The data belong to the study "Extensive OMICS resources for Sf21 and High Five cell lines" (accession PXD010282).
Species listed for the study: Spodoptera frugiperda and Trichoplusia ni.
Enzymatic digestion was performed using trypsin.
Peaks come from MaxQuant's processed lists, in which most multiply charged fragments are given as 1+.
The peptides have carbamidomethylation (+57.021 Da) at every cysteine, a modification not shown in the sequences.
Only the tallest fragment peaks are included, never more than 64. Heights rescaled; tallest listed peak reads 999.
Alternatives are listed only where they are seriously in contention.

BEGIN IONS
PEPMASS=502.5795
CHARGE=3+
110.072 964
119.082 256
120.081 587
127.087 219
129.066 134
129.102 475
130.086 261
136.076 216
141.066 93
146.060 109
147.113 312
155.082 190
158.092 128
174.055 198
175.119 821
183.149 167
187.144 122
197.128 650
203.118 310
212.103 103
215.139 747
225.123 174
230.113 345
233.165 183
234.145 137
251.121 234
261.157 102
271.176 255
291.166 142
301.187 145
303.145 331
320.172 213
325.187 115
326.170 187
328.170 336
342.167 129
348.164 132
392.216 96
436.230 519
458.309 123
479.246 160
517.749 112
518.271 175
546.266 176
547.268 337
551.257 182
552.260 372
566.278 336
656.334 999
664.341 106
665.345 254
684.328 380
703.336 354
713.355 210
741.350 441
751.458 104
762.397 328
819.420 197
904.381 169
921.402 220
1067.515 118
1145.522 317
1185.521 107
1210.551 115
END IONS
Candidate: ELTQIW(diox)HSSTGSK
Estimated confidence: 90%
Cleavages seen: 9 of 12 | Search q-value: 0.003 | Source protein: Motile sperm domain-containing protein 2-like (LOC118281058, A0A2H1WZP6) | Protein positions: 355-367 | Taxon: Spodoptera frugiperda | Precursor neutral mass: 1504.717 Da | Order not shown by the fragments: E1-Q4
Ion assignments: 110.072 imm(H), 129.102 y1-H2O, 130.086 y1-NH3, 147.113 y1, 215.139 a2, 225.123 b2-H2O, 234.145 y2, 291.166 y3, 326.170 b3-H2O, 392.216 y4, 479.246 y5, 517.749 y9++, 566.278 y6, 703.336 y7, 904.381 y8-NH3, 921.402 y8, 1145.522 y10-NH3